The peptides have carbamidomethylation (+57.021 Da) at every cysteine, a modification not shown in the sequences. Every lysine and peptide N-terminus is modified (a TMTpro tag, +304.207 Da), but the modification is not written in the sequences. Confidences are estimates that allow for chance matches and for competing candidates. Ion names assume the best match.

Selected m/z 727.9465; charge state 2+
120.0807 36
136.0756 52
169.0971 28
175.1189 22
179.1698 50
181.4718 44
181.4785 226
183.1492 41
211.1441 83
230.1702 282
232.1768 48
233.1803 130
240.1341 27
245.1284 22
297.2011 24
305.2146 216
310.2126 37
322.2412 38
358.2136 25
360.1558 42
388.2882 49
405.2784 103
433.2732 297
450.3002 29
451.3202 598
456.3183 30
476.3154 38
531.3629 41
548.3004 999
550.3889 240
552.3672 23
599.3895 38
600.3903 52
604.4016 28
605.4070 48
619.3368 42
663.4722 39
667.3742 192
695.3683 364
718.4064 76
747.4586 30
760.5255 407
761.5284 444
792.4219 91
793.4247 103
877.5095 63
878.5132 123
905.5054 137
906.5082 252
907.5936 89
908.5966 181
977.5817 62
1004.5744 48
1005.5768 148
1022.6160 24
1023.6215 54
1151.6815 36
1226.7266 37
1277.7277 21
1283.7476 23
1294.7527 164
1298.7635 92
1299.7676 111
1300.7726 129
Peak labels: y1+ +K (451.3202) | y2+ +V (550.3889) | y3+ +L (663.4722) | y4+ +P (760.5255) | y5+ +F (907.5936) | y6+ +D (1022.6160) | b1+ +Q (433.2732) | b2+ +D (548.3004) | b3+ +F (695.3683) | b4+ +P (792.4219) | b5+ +L (905.5054) | b6+ +V (1004.5744) | a1+ (405.2784) | a3+ (667.3742) | a5+ (877.5095) | internal PL-CO (183.1492) | internal PL (211.1441) | internal FP (245.1284) | internal PLV (310.2126) | internal FPL (358.2136) | internal DFP (360.1558) | immonium F (120.0807) | intact tag (305.2146)
Peptide candidates: {"QDFPLVK": "99%"}
Modified residues: only the fixed ones
Molecular formula: C56[13C]14H113N11[15N]4O17
Precursor mass error: -0.4 ppm
Share of listed intensity explained: 55%
Backbone bonds with an ion: 6 of 6
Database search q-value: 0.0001
Neutral mass: 1453.878 Da

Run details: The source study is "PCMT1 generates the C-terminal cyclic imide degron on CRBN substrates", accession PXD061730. Species in the dataset: Homo sapiens and Mus musculus. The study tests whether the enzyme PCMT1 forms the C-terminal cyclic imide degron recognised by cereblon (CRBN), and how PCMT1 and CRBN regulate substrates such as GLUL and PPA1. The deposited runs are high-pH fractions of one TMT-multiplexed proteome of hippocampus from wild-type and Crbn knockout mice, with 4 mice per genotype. The sample: run type: fraction series; material: hippocampus; tmt channels: wild type and Crbn knockout mice (4 each); fraction: 14. Protein digestion was performed with trypsin. The spectra come from Orbitrap Eclipse, and fragmentation was by HCD.